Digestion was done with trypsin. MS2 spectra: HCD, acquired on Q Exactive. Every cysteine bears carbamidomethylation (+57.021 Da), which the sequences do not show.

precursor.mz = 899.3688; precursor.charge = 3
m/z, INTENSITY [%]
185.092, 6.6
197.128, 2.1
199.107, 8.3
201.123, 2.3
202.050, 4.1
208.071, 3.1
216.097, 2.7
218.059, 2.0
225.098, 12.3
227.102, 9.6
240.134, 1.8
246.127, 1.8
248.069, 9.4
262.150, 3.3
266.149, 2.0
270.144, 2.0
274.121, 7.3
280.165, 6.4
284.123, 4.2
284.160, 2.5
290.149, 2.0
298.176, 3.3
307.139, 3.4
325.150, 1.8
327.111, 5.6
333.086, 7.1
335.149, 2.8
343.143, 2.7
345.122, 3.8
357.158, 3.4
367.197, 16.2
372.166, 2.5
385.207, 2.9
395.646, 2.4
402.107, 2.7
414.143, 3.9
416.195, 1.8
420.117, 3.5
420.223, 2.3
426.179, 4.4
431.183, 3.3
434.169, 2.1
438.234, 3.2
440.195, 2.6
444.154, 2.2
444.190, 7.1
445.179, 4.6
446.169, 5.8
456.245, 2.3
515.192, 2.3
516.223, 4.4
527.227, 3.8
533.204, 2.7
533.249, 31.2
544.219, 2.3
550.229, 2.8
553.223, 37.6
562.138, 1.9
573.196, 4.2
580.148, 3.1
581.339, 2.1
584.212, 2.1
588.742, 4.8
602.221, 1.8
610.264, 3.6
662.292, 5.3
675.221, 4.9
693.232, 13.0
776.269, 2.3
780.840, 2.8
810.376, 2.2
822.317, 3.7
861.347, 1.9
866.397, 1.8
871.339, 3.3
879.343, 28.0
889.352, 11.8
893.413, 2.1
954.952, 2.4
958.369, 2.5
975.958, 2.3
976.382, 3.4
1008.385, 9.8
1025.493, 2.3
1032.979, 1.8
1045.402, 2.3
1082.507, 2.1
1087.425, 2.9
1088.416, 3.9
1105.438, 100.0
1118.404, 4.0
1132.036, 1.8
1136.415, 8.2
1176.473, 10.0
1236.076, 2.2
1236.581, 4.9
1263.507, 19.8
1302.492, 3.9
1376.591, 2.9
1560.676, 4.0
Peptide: LCGDSCPVSCPSLSAPEGCEPTCR - 0.99
Modifications: only the fixed ones
Elemental formula: C105H170N32O41S5
Theoretical neutral mass: 2695.0805 Da
Error: +1.5 ppm
Precursor neutral mass: 2695.085 Da
What each peak is: y9 (1105.438); y9 2+ (553.223); y4 (533.249); y7 (879.343); y11 (1263.507); b6 (693.232); b8 (889.352); y10 (1176.473); y8 (1008.385); PE internal (227.102); SC internal (248.069); PT internal (199.107); b10 (1136.415); b2 (274.121); CGD internal (333.086); SCPV internal (444.190); PS internal (185.092); PSL-H2O internal (280.165); b4 (446.169); SCP-H2O internal (327.111); y5 (662.292); b6-H2O (675.221); y10 2+ (588.742); y4-NH3 (516.223); PEGCE internal (573.196); PEG internal (284.123); y14 (1560.676); b10-H2O (1118.404); y9-NH3 (1088.416); b12-H2O (1302.492); SCP internal (345.122); y6 (822.317); CGDS internal (420.117); CPV internal (357.158); b9 (976.382); PSL internal (298.176); b8-H2O (871.339); y9-H2O (1087.425); PSLS internal (385.207); y12 (1376.591); y2 (335.149); y14 2+ (780.840); b5 (533.204); PVS internal (284.160); b9-H2O (958.369); y9-H2O 2+ (544.219); SL internal (201.123); PSLSA internal (456.245); b5-H2O (515.192); PEGC internal (444.154); PV internal (197.128); PVS-H2O internal (266.149); CG internal (218.059); a2 (246.127)